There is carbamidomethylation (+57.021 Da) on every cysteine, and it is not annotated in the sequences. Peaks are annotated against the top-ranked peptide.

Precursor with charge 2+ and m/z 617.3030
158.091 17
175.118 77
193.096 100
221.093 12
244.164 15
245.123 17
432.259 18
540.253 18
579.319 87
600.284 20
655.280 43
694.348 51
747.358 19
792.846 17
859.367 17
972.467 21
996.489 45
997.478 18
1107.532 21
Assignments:
175.118  y1+ +R
432.259  y4+ +GLS
579.319  y5+ +F
694.348  y6+ +D
221.093  b2+ +GY
540.253  b4+ +YR
655.280  b5+ +D
859.367  b7+ +FG
972.467  b8+ +L
158.091  y1-NH3+
245.123  y2-NH3+
996.489  y8-NH3+
193.096  a2+
Call: GYYRDFGLSR
Estimated probability: 99%
Elemental formula: C56H80N16O16
Calculated mass: 1232.5938 Da
Mass error: -1.9 ppm
Cleavages seen: 7 of 9
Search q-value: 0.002
Measured neutral mass: 1232.591 Da

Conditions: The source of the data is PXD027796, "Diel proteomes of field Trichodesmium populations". Hand-picked colonies rinsed in filtered seawater, collected on 0.2 µm filters and flash frozen; SDS protein extraction, tube-gel trypsin digestion; 4 h C18 nanoLC gradient on a Q Exactive HF, MS1 m/z 380-1280, data-dependent acquisition. Sample details: organism: Trichodesmium; material: colonies of mixed morphology; setting: open ocean surface, subtropical Atlantic; extract: SDS protein extract, tryptic digest. The digest was prepared with trypsin. MS/MS acquired on Q Exactive HF.